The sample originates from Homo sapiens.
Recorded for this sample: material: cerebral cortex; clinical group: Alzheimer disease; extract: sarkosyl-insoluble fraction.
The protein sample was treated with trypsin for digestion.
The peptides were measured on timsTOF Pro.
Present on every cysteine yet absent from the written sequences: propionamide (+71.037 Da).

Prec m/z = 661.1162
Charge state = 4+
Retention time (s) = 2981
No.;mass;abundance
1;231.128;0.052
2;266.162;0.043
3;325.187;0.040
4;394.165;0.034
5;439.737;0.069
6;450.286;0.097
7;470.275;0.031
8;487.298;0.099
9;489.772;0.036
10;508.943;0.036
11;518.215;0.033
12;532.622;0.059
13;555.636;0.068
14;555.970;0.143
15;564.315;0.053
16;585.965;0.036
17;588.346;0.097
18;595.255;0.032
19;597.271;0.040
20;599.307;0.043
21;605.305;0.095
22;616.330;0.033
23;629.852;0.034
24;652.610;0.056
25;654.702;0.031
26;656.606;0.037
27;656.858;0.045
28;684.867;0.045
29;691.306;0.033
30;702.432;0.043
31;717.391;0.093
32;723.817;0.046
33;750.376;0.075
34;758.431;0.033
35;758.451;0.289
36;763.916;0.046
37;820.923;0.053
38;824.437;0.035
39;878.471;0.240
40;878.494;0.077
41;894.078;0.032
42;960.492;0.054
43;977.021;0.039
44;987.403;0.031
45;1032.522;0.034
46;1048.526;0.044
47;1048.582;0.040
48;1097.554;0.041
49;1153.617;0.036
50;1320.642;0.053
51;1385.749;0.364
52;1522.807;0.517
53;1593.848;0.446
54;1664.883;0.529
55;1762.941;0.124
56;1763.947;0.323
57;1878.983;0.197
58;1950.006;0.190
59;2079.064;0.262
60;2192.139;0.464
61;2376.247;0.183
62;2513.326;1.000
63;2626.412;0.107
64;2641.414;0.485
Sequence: KHALLEADVAAHQDRIDGITIQAR
Match confidence: 99%
Chemical formula: C113H189N37O36; Calculated mass: 2640.4096 Da; Mass error: +9.9 ppm; Matched intensity: 77%; Source protein: Spectrin alpha chain, non-erythrocytic 1 (SPTAN1, Q13813); Residues: 719-742
Annotation: b2+ (266.162), b8++ (439.737), b4+ (450.286), y4-NH3+ (470.275), y4+ (487.298), y15+++ (555.636), y5+ (588.346), parent-H2O++++ (656.606), parent-NH3++++ (656.858), y12-NH3++ (684.867), b14++ (750.376), y7+ (758.451), y15-NH3++ (824.437), b8+ (878.471), b10+ (1048.582), y12+ (1385.749), y13+ (1522.807), y14+ (1593.848), y15+ (1664.883), y16+ (1763.947), y17+ (1878.983), y18+ (1950.006), y19+ (2079.064), y20+ (2192.139), y22+ (2376.247), y23+ (2513.326), parent+ (2641.414)